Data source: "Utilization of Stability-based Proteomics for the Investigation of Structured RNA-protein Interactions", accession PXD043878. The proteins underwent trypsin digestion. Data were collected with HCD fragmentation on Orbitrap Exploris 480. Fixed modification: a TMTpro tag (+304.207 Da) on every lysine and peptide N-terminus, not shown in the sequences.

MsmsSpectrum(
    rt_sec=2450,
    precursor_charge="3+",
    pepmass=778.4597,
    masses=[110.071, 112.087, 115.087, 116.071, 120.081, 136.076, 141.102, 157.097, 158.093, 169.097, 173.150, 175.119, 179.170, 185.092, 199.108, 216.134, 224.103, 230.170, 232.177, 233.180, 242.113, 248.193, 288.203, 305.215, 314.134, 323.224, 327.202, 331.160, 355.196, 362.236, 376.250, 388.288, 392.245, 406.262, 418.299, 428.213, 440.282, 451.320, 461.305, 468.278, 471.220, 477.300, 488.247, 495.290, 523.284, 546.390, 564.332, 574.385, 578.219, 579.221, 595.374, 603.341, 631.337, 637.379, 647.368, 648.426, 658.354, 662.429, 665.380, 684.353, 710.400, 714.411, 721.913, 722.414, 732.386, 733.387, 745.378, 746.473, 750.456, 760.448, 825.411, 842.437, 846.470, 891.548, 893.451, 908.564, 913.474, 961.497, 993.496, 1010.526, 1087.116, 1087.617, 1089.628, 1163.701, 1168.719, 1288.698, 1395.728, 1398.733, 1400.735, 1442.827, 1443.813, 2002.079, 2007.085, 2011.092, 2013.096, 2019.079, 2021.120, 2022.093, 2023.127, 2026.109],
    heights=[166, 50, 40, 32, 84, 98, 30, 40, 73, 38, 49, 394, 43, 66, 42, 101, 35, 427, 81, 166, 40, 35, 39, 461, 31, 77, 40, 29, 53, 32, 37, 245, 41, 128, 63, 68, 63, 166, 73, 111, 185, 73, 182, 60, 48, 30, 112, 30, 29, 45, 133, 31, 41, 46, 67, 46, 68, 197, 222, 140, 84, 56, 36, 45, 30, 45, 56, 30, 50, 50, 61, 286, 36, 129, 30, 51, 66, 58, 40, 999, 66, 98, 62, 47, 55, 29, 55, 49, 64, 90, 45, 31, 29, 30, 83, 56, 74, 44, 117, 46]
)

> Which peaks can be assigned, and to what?
175.119 y1 | 488.247 y4 | 658.354 y6 | 745.378 y7 | 842.437 y8 | 913.474 y9 | 1010.526 y10 | 1442.827 y11 | 721.913 y11^2 | 406.262 b1 | 477.300 b2 | 564.332 b3 | 665.380 b4 | 891.548 b6 | 662.429 b7^2 | 746.473 b9^2 | 158.093 y1-NH3 | 471.220 y4-NH3 | 825.411 y8-NH3 | 993.496 y10-NH3 | 647.368 b4-H2O | 760.448 b5-H2O | 224.103 internal-PSG-H2O | 242.113 internal-PSG | 314.134 internal-PSE | 355.196 internal-PSGL | 523.284 internal-PAPSGL | 112.087 immonium R-NH3 | 305.215 intact tag | 722.414 y11^2 isotope

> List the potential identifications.
TASTLLKPAPSGLPSER (very high, 99%)

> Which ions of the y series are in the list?
y1, y4, y6, y7, y8, y9, y10 and y11.

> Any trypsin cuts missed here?
There are none.

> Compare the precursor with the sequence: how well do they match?
The theoretical value, m/z 778.4610, yields a relative error of -1.7 ppm.

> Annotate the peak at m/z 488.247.
m/z 488.247 is identified as y4, representing the last 4 residues (PSER), charge 1+.